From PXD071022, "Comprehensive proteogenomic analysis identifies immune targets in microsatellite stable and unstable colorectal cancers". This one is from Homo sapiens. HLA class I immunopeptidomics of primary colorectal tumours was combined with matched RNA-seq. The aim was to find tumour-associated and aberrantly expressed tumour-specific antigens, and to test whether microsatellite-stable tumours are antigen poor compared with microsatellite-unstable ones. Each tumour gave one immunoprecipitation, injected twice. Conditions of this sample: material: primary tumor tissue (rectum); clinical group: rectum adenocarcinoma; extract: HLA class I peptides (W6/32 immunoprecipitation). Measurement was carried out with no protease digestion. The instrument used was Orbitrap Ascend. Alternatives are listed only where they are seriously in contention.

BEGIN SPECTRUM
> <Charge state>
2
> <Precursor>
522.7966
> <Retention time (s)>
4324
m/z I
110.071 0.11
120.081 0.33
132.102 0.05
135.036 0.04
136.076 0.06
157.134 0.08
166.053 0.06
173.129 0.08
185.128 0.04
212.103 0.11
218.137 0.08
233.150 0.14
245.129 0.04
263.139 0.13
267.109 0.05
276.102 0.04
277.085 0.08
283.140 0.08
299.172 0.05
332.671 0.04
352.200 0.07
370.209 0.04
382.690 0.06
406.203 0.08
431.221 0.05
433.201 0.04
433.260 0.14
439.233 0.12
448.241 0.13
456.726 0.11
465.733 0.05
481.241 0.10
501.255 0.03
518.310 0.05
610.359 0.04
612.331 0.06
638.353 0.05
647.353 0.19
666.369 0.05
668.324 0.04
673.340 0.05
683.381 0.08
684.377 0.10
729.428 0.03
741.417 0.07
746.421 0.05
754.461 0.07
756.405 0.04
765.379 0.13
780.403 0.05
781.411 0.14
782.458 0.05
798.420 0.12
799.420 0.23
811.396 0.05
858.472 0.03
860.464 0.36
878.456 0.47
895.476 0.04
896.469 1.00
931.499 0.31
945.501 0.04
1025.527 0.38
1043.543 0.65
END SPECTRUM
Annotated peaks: 263.139 y2 | 518.310 y4 | 647.353 y5 | 746.421 y6 | 860.464 y7 | 931.499 y8 | 185.128 b2 | 299.172 b3 | 683.381 b6 | 782.458 b7 | 245.129 y2-H2O | 157.134 a2 | 754.461 a7 | 120.081 F immonium
Match: IANVERVPF (confidence 0.99)
Calculated mass: 1043.5764 Da; Precursor error: +2.2 ppm; Bonds covered: 7 of 8; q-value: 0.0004; Observed mass: 1043.579 Da; Order not shown by the fragments: P8-F9